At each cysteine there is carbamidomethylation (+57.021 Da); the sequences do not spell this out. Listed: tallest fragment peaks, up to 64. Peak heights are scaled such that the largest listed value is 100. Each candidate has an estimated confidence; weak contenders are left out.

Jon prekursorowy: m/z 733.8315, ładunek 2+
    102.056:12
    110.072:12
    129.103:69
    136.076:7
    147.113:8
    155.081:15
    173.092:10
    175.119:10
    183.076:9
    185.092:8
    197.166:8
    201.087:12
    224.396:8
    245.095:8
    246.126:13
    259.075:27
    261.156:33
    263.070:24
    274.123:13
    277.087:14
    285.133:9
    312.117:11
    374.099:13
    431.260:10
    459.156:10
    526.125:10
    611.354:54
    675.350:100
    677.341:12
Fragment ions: 147.113 y(1), 261.156 y(2), 431.260 y(4), 675.350 y(6), 201.087 b(2), 129.103 y(1)-H2O, 611.354 y(6)-CH4SO, 183.076 b(2)-H2O, 312.117 b(3)-H2O, 459.156 b(4)-H2O, 102.056 a(1), 173.092 a(2)
Best match: EAEM(ox)DSIPM(ox)GLNK (90%)
Elemental formula: C59H99N15O24S2
Explained intensity: 62%
Protein match: ATP-dependent RNA helicase DHX8 (DHX8, Q14562)
Position in protein: 495-507
Organism: Homo sapiens
Order taken from the database: E1-A2, E3-I7, P8-M9, G10-L11

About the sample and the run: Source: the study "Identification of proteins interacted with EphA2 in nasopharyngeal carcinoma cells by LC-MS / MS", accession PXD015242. Sample species: Homo sapiens. Sample details: strain: 5-8F nasopharyngeal carcinoma cell line; material: cell lysate; health: nasopharyngeal carcinoma; extract: anti-EphA2 co-immunoprecipitate, SDS-PAGE in-gel tryptic digest. Peptides were generated by digestion with trypsin. Recorded with HCD fragmentation (instrument: Q Exactive).